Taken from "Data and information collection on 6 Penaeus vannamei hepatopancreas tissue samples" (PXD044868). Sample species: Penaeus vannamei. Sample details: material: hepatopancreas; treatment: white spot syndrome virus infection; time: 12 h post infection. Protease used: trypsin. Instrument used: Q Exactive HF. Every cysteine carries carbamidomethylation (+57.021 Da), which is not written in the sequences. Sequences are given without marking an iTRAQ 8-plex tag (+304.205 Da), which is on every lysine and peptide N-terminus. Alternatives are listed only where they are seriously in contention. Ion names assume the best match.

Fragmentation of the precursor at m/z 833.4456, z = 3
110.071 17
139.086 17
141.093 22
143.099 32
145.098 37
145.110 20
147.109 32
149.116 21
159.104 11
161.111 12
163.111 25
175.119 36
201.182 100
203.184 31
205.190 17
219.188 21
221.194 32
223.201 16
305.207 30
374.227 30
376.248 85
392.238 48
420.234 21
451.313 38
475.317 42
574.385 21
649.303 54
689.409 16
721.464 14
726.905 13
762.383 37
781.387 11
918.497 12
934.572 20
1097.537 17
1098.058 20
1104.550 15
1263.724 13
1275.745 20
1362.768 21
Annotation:
m/z 175.119: y1
m/z 376.248: b1
m/z 475.317: b2
m/z 574.385: b3
m/z 689.409: b4
m/z 721.464: y3
m/z 918.497: b6
m/z 934.572: y5
m/z 1104.550: b8
m/z 1263.724: y8
Peptide matches:
1. AVVDDNEGMSEINVNKR (confidence 0.99)
Calculated mass: 2497.3056 Da
Intensity explained: 25%
Bond coverage: 10 of 16
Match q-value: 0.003
From protein: Hrp65 protein (C7M84_020310, A0A423SCI3)
Location: 190-206
Termini: one end was not made by the enzyme
Order not fixed by the main ion series: D5-N6, E7-G8, S10-I12, N13-V14, N15-K16